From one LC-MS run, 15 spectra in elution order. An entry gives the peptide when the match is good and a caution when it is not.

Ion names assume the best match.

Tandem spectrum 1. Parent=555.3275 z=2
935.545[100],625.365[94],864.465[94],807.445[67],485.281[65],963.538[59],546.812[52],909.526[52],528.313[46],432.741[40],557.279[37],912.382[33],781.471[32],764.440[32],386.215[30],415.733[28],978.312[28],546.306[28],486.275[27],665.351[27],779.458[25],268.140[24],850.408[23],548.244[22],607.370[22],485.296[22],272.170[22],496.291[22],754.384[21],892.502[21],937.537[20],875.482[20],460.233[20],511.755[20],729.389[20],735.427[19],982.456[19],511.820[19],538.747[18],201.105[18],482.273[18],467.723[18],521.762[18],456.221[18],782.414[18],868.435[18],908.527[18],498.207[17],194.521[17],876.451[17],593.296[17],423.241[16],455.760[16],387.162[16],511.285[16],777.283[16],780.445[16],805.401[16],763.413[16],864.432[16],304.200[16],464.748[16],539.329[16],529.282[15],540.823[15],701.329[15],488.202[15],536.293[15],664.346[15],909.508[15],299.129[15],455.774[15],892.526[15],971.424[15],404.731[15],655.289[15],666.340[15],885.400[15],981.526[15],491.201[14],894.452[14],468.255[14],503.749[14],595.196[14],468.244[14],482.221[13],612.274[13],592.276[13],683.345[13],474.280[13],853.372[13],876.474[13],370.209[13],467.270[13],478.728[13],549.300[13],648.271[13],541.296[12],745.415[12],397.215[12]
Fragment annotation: nothing assigned
Best hit: not identified
Observed mass: 1108.640 Da

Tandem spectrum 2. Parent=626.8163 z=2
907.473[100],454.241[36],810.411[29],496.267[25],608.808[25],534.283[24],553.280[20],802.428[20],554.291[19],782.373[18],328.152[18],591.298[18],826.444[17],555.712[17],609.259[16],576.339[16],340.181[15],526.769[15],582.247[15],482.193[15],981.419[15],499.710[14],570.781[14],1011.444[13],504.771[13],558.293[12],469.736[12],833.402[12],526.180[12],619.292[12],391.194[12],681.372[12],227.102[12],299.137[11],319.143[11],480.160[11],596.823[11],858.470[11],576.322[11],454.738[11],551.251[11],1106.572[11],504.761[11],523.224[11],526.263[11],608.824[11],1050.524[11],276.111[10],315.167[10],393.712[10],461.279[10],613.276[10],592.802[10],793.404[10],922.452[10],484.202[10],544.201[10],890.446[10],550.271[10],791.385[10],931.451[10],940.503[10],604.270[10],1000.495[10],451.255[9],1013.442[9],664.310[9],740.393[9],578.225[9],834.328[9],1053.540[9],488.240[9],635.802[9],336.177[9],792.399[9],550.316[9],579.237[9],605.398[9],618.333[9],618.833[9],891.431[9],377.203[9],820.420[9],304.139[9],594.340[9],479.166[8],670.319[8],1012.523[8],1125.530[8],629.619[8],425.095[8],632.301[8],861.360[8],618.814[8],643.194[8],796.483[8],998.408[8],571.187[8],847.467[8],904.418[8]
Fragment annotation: nothing assigned
Best hit: no reliable match
Observed mass: 1251.618 Da

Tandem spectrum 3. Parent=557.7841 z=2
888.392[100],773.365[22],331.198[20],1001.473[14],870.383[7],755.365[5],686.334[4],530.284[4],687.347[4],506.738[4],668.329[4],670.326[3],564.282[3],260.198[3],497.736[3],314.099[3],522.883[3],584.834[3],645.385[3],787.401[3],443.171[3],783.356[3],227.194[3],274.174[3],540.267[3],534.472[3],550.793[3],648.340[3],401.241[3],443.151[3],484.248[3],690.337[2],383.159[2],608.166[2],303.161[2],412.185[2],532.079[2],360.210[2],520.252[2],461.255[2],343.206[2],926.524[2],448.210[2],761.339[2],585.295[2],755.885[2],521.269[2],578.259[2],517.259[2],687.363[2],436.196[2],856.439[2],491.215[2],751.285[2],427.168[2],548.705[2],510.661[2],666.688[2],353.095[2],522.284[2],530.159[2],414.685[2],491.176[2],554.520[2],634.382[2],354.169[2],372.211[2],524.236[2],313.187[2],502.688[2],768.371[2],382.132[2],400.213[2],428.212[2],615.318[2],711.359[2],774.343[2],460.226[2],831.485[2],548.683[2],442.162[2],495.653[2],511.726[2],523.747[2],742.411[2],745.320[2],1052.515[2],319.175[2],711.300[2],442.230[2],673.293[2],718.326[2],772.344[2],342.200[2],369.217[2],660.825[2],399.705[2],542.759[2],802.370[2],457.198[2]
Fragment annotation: [(331.198, "y3 +PSK"), (686.334, "y6 +EPE"), (773.365, "y7 +S"), (888.392, "y8 +D"), (1001.473, "y9 +I"), (342.200, "b3 +LID"), (313.187, "y3-H2O"), (442.230, "y4-H2O"), (668.329, "y6-H2O"), (870.383, "y8-H2O"), (540.267, "b5-H2O")]
Best hit: LIDSEPEPSK
Conf.: highly likely
Next best: none in contention
Mods: none; Calculated monoisotopic mass: 1113.5554 Da; Explained intensity: 47%; Observed mass: 1113.554 Da

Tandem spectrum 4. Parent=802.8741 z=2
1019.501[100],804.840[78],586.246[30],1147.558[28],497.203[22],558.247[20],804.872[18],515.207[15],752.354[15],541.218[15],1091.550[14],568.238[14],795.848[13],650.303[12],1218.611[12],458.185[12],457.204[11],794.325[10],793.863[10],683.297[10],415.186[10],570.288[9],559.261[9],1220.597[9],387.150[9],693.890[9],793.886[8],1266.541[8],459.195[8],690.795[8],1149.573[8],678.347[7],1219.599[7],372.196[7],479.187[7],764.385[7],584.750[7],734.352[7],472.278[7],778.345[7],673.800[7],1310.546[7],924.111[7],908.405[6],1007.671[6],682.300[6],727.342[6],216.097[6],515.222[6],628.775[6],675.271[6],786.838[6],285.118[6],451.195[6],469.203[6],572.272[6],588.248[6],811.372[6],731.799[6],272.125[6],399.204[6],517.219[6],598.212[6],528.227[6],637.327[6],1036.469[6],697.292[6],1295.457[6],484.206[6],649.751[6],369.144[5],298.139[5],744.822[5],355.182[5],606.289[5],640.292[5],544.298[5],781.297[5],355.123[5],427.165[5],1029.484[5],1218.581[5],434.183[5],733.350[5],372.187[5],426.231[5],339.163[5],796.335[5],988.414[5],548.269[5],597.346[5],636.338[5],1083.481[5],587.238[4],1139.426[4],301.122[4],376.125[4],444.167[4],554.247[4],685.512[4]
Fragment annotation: nothing assigned
Best hit: no confident match
Observed mass: 1603.734 Da

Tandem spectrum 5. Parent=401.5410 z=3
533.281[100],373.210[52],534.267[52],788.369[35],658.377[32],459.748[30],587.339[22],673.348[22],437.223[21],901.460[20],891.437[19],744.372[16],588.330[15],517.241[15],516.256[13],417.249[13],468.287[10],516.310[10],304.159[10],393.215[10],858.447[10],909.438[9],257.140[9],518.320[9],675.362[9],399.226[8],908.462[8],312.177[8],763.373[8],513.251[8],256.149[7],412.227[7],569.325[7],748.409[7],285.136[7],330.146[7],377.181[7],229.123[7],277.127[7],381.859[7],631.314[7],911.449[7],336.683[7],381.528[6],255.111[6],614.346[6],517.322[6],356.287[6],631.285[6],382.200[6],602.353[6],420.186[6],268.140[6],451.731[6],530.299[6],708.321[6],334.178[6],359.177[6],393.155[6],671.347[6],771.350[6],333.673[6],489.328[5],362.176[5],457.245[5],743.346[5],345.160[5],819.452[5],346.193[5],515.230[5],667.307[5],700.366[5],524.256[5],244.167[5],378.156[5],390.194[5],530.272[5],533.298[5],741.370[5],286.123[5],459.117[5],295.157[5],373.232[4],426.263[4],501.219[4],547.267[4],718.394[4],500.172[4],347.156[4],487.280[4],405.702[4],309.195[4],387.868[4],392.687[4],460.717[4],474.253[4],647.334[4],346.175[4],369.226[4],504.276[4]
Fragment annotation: [(437.223, "y3 +FDR"), (534.267, "y4 +P"), (459.748, "y7 2+ +IDR"), (533.281, "y8 2+ +F"), (285.136, "b2 +HF"), (513.251, "b4 +ID"), (457.245, "b7 2+ +RPF"), (420.186, "y3-NH3"), (516.256, "y4-H2O"), (517.241, "y4-NH3"), (673.348, "y5-NH3"), (336.683, "y5-H2O 2+"), (788.369, "y6-NH3"), (901.460, "y7-NH3"), (748.409, "b6-H2O"), (257.140, "a2")]
Best hit: HFIDRPFDR
Conf.: highly likely
Next best: none in contention
Mods: none; Calculated monoisotopic mass: 1201.5992 Da; Explained intensity: 36%; Observed mass: 1201.601 Da

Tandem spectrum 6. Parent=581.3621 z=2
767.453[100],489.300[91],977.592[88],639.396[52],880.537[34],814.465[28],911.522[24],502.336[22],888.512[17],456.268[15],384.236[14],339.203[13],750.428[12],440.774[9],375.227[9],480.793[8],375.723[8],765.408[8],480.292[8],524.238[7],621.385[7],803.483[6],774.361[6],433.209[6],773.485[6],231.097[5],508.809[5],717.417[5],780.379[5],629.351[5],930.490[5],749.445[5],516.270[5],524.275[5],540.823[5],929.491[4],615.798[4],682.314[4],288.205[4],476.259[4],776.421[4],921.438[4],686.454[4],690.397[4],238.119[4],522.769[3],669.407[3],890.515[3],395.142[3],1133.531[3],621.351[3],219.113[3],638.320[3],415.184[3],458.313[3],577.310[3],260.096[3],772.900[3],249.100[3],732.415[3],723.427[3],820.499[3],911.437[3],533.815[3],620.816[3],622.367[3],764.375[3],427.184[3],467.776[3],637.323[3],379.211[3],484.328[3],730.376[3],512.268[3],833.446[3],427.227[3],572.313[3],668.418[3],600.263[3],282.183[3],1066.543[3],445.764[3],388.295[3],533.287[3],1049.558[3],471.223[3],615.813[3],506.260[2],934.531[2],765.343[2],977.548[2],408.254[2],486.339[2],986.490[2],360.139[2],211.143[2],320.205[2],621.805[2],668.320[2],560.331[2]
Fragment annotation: [(288.205, "y2 +IR"), (502.336, "y4 +TL"), (639.396, "y5 +H"), (320.205, "y5 2+"), (767.453, "y6 +Q"), (384.236, "y6 2+"), (880.537, "y7 +I"), (440.774, "y7 2+"), (977.592, "y8 +P"), (489.300, "y8 2+"), (282.183, "b3 +AIP"), (484.328, "y4-H2O"), (621.385, "y5-H2O"), (622.367, "y5-NH3"), (749.445, "y6-H2O"), (750.428, "y6-NH3"), (375.227, "y6-H2O 2+"), (375.723, "y6-NH3 2+"), (480.292, "y8-H2O 2+"), (480.793, "y8-NH3 2+"), (211.143, "int(IP)"), (339.203, "int(PIQ)"), (379.211, "int(IQH)"), (577.310, "int(PIQHT)"), (690.397, "int(PIQHTL)")]
Best hit: AIPIQHTLIR
Conf.: highly likely
Next best: none in contention
Mods: none; Calculated monoisotopic mass: 1160.7030 Da; Explained intensity: 60%; Observed mass: 1160.710 Da

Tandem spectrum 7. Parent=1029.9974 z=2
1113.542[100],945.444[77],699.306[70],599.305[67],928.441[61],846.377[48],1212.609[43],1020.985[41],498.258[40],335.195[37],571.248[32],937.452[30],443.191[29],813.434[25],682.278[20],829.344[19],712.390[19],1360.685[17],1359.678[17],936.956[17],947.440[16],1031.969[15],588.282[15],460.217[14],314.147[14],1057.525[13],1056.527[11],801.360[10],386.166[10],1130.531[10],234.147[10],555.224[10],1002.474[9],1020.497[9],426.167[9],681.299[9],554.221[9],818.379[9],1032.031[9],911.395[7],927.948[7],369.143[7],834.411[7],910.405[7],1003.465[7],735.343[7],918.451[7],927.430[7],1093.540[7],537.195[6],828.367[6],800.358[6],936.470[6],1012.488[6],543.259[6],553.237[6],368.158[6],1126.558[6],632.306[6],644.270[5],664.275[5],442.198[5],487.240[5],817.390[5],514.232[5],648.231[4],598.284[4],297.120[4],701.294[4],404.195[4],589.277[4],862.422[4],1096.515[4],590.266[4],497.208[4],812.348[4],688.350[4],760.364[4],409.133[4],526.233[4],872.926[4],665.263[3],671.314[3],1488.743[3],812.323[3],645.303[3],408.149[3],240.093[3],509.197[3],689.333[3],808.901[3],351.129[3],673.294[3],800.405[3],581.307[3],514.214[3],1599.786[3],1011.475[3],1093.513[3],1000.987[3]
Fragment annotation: [(234.147, "y2 +SK"), (335.195, "y3 +T"), (498.258, "y4 +Y"), (599.305, "y5 +T"), (712.390, "y6 +L"), (813.434, "y7 +T"), (1056.527, "y9 +QD"), (1113.542, "y10 +G"), (1003.465, "b9"), (1096.515, "y10-NH3"), (1020.985, "parent-H2O 2+"), (368.158, "int(QEQ-H2O)"), (386.166, "int(QEQ)"), (404.195, "int(QQF)"), (1057.525, "y9 isotope")]
Best hit: GDQEQQFIGQDTLTYTSK
Conf.: less likely
Next best: none in contention
Observed mass: 2057.980 Da

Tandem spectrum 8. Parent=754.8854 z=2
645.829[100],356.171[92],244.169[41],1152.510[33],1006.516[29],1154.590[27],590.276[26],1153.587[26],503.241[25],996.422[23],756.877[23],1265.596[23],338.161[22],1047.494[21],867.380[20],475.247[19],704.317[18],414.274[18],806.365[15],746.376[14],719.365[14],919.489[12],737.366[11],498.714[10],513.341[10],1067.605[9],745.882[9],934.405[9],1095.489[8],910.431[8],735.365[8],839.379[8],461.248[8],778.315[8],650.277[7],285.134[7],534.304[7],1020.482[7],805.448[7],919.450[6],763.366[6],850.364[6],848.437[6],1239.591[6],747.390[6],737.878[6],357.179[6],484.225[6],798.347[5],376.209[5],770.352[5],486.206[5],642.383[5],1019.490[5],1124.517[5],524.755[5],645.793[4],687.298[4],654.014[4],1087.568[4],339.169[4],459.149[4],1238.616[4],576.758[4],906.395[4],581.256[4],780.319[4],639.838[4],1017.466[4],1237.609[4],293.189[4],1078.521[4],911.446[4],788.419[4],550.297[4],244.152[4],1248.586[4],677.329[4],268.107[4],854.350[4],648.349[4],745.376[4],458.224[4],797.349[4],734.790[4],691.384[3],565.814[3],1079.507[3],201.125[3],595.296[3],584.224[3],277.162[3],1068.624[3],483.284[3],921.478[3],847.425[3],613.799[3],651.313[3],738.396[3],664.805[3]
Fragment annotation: nothing assigned
Best hit: no confident match
Observed mass: 1507.756 Da

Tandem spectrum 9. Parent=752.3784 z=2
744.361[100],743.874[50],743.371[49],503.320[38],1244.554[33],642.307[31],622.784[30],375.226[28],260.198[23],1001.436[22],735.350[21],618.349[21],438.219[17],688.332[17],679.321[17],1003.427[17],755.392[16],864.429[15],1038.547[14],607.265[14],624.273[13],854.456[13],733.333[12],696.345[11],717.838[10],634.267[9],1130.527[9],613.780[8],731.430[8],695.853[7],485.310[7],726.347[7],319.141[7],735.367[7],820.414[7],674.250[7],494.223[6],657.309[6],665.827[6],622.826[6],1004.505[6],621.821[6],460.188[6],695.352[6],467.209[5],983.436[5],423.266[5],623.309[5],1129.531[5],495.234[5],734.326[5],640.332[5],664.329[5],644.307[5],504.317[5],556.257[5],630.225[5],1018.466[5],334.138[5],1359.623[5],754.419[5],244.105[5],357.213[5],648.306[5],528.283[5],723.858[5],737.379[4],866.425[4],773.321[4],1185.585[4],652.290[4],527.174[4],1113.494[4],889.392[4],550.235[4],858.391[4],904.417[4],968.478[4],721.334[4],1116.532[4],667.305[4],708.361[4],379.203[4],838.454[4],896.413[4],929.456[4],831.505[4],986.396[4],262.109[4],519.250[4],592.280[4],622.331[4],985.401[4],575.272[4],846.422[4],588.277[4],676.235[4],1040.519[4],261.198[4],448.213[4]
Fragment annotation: nothing assigned
Best hit: unknown
Observed mass: 1502.742 Da

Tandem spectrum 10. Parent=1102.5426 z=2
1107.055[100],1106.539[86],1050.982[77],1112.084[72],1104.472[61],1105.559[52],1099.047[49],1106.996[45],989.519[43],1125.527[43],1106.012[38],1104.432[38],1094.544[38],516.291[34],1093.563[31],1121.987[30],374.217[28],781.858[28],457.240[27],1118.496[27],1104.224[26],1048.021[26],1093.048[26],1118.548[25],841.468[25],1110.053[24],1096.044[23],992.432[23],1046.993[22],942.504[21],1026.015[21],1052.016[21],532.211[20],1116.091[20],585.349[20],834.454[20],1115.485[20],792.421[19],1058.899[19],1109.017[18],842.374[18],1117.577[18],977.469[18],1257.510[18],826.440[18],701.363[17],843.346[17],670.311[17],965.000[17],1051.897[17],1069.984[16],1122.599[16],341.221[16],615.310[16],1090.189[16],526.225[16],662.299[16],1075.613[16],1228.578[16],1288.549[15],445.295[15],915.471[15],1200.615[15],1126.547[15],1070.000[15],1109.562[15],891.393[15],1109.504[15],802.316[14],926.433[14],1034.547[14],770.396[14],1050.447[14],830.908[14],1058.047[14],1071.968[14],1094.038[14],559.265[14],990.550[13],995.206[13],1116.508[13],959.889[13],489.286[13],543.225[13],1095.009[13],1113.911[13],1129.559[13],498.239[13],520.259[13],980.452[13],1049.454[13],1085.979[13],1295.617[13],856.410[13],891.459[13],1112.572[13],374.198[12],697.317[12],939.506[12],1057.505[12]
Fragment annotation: nothing assigned
Best hit: unassigned
Observed mass: 2203.071 Da

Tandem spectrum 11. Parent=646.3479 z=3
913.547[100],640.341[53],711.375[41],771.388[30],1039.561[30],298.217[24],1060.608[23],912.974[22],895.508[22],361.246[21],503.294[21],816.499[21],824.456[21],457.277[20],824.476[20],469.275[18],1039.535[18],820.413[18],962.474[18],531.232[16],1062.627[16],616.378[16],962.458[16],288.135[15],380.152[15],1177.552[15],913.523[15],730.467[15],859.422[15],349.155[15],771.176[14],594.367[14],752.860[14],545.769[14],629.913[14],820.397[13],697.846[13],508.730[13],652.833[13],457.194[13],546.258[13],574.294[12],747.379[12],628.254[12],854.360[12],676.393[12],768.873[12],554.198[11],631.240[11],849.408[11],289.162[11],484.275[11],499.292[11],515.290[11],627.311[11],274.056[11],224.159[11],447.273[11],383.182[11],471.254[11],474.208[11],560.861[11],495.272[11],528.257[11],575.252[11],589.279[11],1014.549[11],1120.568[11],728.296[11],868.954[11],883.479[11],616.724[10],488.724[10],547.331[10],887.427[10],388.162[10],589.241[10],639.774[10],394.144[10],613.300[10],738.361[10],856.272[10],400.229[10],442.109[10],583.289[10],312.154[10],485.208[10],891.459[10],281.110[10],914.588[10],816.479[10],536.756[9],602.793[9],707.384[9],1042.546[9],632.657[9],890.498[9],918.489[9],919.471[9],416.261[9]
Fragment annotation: [(640.341, "y6"), (711.375, "y7 +A"), (824.456, "y8 +I"), (895.508, "y9 +A"), (1039.561, "y11 +GS"), (820.413, "y17 2+"), (298.217, "b3 +IAI"), (1042.546, "b11")]
Best hit: IAIVGSGNWGSAIAAHIGDK
Conf.: more likely than not
Next best: none in contention
Observed mass: 1936.022 Da

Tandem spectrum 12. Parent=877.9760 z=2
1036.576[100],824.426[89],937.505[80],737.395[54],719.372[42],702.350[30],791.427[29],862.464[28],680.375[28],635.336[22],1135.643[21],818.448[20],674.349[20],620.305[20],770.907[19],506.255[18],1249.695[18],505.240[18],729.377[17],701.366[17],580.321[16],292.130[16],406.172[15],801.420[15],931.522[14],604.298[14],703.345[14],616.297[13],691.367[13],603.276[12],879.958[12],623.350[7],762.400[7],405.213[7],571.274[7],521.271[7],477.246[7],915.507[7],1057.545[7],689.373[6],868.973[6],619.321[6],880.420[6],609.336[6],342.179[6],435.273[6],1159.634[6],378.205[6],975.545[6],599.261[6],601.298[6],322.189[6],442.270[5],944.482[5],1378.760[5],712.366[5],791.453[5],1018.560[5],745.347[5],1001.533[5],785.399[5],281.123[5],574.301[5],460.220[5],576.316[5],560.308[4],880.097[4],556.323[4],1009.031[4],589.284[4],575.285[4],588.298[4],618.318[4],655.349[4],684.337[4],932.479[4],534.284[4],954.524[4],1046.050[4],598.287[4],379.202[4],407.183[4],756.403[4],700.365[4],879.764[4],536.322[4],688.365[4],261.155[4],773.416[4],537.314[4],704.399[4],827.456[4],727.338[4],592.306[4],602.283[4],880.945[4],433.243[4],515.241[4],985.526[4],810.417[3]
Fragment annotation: nothing assigned
Best hit: no peptide assigned
Observed mass: 1753.937 Da

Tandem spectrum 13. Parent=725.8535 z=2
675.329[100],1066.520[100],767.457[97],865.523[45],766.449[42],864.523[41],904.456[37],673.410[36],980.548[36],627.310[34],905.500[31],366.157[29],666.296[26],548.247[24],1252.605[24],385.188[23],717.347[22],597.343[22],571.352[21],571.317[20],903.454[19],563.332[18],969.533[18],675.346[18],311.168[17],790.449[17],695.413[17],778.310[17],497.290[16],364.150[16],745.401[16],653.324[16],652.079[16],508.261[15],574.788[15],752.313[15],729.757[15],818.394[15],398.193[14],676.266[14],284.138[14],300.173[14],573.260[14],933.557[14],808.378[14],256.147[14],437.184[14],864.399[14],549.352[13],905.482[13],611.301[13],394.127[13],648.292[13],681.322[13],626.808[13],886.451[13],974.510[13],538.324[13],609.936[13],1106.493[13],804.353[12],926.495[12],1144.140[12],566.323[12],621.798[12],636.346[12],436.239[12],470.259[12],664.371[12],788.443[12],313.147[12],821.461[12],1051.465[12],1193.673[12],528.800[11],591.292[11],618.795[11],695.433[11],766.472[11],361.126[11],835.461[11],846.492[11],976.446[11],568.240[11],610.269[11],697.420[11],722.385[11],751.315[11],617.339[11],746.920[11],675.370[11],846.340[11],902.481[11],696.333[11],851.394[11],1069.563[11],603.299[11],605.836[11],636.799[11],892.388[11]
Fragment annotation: [(673.410, "y5"), (788.443, "y6 +D"), (903.454, "y7 +D"), (1066.520, "y8 +Y"), (1252.605, "y9 +W"), (626.808, "y9 2+"), (675.329, "y10 2+ +P"), (385.188, "b3 +TPW"), (548.247, "b4 +Y"), (778.310, "b6 +DD"), (717.347, "parent-NH3 2+"), (394.127, "int(YDD)")]
Best hit: TPWYDDIWNIK
Conf.: more likely than not
Next best: none in contention
Observed mass: 1449.692 Da

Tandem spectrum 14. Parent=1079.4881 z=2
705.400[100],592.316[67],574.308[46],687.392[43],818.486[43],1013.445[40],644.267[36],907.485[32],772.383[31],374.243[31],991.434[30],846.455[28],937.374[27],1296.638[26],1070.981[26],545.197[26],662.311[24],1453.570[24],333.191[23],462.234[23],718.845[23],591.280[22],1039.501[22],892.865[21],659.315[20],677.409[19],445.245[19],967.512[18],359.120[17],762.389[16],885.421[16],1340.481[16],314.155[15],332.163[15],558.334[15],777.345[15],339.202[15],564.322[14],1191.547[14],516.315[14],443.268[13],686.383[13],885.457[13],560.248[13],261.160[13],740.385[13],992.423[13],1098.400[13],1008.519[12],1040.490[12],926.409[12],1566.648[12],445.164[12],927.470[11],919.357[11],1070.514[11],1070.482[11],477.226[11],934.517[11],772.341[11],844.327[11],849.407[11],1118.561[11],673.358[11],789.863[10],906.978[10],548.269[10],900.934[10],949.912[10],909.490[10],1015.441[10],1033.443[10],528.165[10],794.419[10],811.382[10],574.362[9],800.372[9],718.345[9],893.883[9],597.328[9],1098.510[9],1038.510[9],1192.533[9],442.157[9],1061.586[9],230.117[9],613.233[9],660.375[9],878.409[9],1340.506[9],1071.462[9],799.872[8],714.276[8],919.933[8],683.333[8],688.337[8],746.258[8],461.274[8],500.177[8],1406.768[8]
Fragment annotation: nothing assigned
Best hit: no peptide assigned
Observed mass: 2156.962 Da

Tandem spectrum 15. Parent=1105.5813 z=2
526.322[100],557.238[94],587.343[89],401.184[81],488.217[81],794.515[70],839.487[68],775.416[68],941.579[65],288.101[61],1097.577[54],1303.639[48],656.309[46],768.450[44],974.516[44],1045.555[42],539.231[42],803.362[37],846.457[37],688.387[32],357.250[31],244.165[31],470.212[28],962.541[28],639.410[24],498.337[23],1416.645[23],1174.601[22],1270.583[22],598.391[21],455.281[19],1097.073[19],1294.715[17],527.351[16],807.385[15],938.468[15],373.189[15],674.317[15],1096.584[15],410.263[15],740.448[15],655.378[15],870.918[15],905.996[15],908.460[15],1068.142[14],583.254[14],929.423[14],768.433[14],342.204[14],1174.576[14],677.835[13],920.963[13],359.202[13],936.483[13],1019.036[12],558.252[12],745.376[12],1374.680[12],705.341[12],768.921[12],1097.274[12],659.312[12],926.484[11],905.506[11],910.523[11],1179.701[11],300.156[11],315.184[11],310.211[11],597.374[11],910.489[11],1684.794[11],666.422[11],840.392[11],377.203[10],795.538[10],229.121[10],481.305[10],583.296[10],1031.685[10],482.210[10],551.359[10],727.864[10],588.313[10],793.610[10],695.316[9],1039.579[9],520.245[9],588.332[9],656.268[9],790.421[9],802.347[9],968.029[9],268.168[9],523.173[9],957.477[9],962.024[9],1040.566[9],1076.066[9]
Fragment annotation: nothing assigned
Best hit: no peptide assigned
Observed mass: 2209.148 Da

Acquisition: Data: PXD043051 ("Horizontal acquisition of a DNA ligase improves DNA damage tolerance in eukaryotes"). Organism of origin: Adineta vaga. Conditions of this sample: material: whole animal soluble protein extract. The proteins underwent trypsin digestion. MS instrument: timsTOF Pro.